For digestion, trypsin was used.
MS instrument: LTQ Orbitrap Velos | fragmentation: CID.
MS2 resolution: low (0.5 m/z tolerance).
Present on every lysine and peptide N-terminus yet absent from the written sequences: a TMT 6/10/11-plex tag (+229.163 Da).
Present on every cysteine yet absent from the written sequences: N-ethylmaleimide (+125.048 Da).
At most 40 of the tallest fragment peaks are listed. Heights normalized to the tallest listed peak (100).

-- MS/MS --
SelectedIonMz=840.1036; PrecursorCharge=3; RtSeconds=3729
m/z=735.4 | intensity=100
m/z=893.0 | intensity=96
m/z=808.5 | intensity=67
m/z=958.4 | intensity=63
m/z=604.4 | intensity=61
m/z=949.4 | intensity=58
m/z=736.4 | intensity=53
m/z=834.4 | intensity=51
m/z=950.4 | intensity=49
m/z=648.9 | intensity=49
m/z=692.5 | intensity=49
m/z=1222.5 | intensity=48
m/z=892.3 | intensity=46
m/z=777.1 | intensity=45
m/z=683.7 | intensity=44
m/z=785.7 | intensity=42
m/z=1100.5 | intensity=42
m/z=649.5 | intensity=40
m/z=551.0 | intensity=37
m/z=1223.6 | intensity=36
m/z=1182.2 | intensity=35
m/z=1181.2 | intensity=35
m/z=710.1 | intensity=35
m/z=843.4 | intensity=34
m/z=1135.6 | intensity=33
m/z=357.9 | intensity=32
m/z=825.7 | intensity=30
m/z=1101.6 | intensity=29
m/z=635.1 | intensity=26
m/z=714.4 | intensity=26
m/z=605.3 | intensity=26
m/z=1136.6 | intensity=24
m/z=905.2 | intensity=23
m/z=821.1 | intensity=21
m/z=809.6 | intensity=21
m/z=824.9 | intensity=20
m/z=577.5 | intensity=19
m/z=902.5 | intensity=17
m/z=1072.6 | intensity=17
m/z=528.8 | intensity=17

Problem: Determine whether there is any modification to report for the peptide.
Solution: Negative.

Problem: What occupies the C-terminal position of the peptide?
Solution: Lysine (K).

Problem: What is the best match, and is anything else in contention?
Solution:
#1 NRVDTSPTPVSWDVMCK 99%

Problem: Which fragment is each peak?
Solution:
604.4 → y2
735.4 → y3
834.4 → y4
949.4 → y5
1135.6 → y6
1222.5 → y7
710.1 → y9²⁺
714.4 → b4
357.9 → b4²⁺
902.5 → b6
1100.5 → b8
551.0 → b8²⁺
648.9 → b10²⁺
692.5 → b11²⁺
785.7 → b12²⁺
893.0 → b14²⁺
958.4 → b15²⁺
605.3 → y2 isotope
736.4 → y3 isotope
1101.6 → b8 isotope
1136.6 → y6 isotope
1223.6 → y7 isotope

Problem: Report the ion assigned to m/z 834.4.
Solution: At m/z 834.4: y4, corresponding to the last 4 residues (VMCK), charge 1+.

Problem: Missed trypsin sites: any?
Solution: Cleavage was missed after R2, for a total of 1.